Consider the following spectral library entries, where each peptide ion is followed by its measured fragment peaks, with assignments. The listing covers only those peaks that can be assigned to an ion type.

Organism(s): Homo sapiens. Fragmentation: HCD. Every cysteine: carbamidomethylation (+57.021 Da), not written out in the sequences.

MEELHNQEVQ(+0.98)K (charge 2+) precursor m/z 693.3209
101.071 103 immonium Q
102.056 195 immonium E
104.054 368 immonium M
110.072 561 immonium H
129.103 600 y1-H2O
130.087 446 y1-NH3
147.113 803 y1
229.118 35 internal EV
233.096 574 a2
243.109 44 internal NQ
251.151 46 internal LH
252.109 95 internal HN
258.145 536 y2-H2O
259.093 109 internal EE
261.091 999 b2
276.156 472 y2
372.149 50 internal NQE
375.224 219 y3
390.133 823 b3
442.218 366 y7^2
471.216 43 internal NQEV
475.224 42 a4
498.761 242 y8^2
503.216 42 b4
504.267 93 y4
506.214 130 b8^2
509.212 123 internal HNQE
554.275 220 y9-H2O^2
563.281 354 y9^2
612.284 187 a5
615.296 41 y5-NH3
618.798 144 y10-H2O^2
627.805 275 y10^2
632.325 182 y5
640.278 276 b5
684.317 160 precursor-H2O^2
684.812 232 precursor-NH3^2
746.369 574 y6
754.311 125 b6
882.382 163 b7
883.427 907 y7
994.398 44 b8-NH3
996.522 207 y8
1011.422 423 b8
1110.492 295 b9
1125.552 292 y9
1239.524 183 b10
1254.590 87 y10
Match probability: 99%